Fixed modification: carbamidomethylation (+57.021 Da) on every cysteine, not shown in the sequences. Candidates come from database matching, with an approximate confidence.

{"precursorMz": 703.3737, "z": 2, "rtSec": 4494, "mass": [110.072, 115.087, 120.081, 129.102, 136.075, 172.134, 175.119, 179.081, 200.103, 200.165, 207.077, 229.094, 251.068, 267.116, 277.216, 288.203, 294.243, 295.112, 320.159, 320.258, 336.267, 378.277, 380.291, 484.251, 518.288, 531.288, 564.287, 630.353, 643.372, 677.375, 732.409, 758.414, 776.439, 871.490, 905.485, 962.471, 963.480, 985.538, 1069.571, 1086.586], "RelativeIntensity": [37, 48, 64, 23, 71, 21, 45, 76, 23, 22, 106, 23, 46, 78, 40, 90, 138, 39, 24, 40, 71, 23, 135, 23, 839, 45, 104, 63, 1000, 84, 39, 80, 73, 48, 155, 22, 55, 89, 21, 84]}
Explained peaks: b(1) at 207.077, y(2) at 288.203, y(8) at 985.538, y(9) at 1086.586, y(6) at 758.414, a(1) at 179.081, immonium Y at 136.075, y(5) at 630.353, y(7) at 871.490, y(1) at 175.119, y(4) at 531.288, b(2) at 320.159, y(9)-NH3 at 1069.571
Hits:
  [+43.0058]-YLTNLQVQDLR | high, 99%
PTMs: carbamylation on the N-terminus | Calculated mass: 1404.7361 Da | Mass error: -2.3 ppm | Bonds covered: 9 of 10 | Protein: Testis-specific Y-encoded-like protein 2 (TSPYL2, Q9H2G4) | Precursor neutral mass: 1404.733 Da | Order not shown by the fragments: Q8-D9

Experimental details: Sample species: Homo sapiens. Recorded for this sample: strain: U2OS; treatment: hydroxyurea; time: 2 h; extract: His10-SUMO-2 conjugate purification (denaturing). The peptides come from proteins digested with trypsin. The fragments were produced by HCD.